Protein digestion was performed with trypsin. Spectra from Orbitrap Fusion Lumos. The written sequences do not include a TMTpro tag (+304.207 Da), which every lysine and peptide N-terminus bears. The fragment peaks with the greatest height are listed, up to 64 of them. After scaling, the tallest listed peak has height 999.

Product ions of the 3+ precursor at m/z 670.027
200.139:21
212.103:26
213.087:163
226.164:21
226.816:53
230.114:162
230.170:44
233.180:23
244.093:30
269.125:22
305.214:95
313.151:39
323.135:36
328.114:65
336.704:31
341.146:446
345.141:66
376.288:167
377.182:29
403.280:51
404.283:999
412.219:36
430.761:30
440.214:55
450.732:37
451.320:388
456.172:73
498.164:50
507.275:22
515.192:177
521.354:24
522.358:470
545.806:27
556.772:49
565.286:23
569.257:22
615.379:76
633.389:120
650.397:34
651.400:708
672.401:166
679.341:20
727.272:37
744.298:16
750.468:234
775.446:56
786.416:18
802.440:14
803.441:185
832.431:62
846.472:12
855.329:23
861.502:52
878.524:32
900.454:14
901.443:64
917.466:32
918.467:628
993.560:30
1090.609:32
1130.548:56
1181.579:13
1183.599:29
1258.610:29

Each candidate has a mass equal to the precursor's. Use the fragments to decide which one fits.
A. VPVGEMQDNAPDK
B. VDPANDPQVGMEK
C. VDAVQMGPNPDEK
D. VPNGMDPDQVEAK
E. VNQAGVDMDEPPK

Which one? D, VPNGMDPDQVEAK.

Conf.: 99%
Peak assignments: 212.103 -> internal-PN, 213.087 -> internal-DP, 226.164 -> y1++, 244.093 -> internal-DQ, 269.125 -> internal-PNG, 305.214 -> cleaved tag, 328.114 -> internal-DPD, 341.146 -> internal-PDQ, 376.288 -> a1, 404.283 -> b1, 430.761 -> y5-H2O++, 440.214 -> internal-PDQV, 451.320 -> y1, 456.172 -> internal-DPDQ, 515.192 -> internal-PNGMD, 522.358 -> y2, 545.806 -> y7++, 569.257 -> internal-PDQVE, 615.379 -> b3, 633.389 -> y3-H2O, 651.400 -> y3, 672.401 -> b4, 750.468 -> y4, 775.446 -> a5, 786.416 -> b5-NH3, 803.441 -> b5, 861.502 -> y5-NH3, 878.524 -> y5, 900.454 -> b6-H2O, 901.443 -> b6-NH3, 918.467 -> b6, 993.560 -> y6, 1090.609 -> y7, 1130.548 -> b8, 1258.610 -> b9